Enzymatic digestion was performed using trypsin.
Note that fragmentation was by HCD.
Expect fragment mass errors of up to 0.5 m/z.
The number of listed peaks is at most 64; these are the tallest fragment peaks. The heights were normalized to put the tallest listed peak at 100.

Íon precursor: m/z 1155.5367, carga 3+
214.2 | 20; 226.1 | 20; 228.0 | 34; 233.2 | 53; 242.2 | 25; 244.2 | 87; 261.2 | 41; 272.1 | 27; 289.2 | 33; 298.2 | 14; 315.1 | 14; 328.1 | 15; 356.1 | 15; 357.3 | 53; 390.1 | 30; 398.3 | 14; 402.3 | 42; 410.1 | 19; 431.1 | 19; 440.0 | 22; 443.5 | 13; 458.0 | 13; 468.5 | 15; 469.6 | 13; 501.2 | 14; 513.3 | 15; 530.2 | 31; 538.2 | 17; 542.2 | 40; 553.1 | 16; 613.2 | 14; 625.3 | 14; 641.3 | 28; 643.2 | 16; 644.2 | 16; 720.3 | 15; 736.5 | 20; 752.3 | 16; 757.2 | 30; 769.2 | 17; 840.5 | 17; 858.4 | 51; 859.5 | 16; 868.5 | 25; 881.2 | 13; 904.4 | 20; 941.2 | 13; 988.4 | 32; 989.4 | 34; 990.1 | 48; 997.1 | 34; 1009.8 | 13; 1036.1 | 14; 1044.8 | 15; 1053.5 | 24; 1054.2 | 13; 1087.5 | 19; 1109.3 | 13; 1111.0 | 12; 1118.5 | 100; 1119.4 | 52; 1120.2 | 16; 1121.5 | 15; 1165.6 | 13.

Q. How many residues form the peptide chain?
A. Peptide length = 29 residues.

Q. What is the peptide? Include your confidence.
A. LFEYEGEDHSDEVEQANLQIEMTNLQINR (prob. 0.99)

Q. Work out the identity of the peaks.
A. a2 233.2; b2 261.2; y2-NH3 272.1; y2 289.2; b3 390.1; y3 402.3; y4-NH3 513.3; y4 530.2; b4 553.1; y5-H2O 625.3; y5 643.2; y6 757.2; b14++ or y7-H2O 840.5; y7 858.4; y7 isotope 859.5; b7 868.5; b15++ 904.4; y8 989.4; b17++ 997.1; b18++ 1053.5; y9 1118.5; y9 isotope 1119.4

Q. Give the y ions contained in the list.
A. y2, y3, y4, y5, y6, y7, y8 and y9.